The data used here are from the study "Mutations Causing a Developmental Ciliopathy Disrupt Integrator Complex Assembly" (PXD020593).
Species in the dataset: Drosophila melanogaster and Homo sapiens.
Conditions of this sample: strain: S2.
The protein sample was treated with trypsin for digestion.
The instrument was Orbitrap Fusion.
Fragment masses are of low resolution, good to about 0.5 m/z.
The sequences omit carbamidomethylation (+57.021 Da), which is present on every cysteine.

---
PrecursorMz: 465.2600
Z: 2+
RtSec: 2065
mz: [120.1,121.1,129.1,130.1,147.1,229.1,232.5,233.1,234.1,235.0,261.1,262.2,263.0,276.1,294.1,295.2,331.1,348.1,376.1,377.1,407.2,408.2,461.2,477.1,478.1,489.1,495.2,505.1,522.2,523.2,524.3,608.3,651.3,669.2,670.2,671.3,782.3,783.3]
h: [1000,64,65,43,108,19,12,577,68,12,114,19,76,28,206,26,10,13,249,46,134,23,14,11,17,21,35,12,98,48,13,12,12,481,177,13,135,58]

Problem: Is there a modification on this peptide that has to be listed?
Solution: No, nothing to report.

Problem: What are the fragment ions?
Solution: {"y1": 147.1, "y2": 294.1, "y3": 407.2, "y4": 522.2, "y5": 669.2, "y6": 782.3, "b2": 261.1, "b3": 408.2, "b4": 523.2, "b6": 783.3, "y1-H2O": 129.1, "y2-H2O": 276.1, "a2": 233.1, "a4": 495.2, "b4 isotope": 524.3, "y5 isotope": 670.2}

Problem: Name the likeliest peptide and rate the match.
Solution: FLFDLFK, probability 99%

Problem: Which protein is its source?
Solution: Transcription initiation factor TFIID subunit 2 (Taf2, Q24325, Drosophila melanogaster), residues 777 to 783.